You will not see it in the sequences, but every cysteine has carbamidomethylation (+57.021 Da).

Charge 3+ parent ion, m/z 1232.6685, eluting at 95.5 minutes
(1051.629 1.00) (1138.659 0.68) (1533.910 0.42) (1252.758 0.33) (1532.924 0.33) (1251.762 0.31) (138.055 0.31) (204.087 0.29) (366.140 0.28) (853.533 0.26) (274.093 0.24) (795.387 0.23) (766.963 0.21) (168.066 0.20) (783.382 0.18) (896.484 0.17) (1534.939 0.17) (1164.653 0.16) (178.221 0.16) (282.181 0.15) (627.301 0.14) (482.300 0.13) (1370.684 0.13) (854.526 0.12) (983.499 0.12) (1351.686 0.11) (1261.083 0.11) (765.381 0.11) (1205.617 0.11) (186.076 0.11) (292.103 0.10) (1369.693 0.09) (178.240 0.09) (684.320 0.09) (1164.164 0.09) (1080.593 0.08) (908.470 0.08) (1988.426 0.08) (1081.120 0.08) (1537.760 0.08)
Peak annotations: int. LPA = 282.181; int. PAILS = 482.300; int. PELSAE = 627.301; b7 = 684.320; b8-H2O = 765.381; y15(2+) = 766.963; b8 = 783.382; y8 = 853.533; b9 = 896.484; b10 = 983.499; y10 = 1051.629; y11 = 1138.659; y23(2+) = 1164.164; y12 = 1251.762; y12+i = 1252.758; b14-H2O = 1351.686; b14 = 1369.693; y15 = 1532.924; b16 = 1537.760
Sequences that fit:
1. DSAPAELVLSDGTLPAPELSAEPAILSPTPGALVQLR (90%)
Formula: C164H271N41O55 | Precursor mass error: +4.5 ppm | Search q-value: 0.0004 | Order not fixed by the main ion series: D1-L7, D11-L14, P15-A16, P17-E22, P23-I25, P28-T29, P30-R37

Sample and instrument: Enzymatic digestion was performed using trypsin. The peptide ions were fragmented by HCD; the mass spectrometer was Orbitrap Fusion Lumos.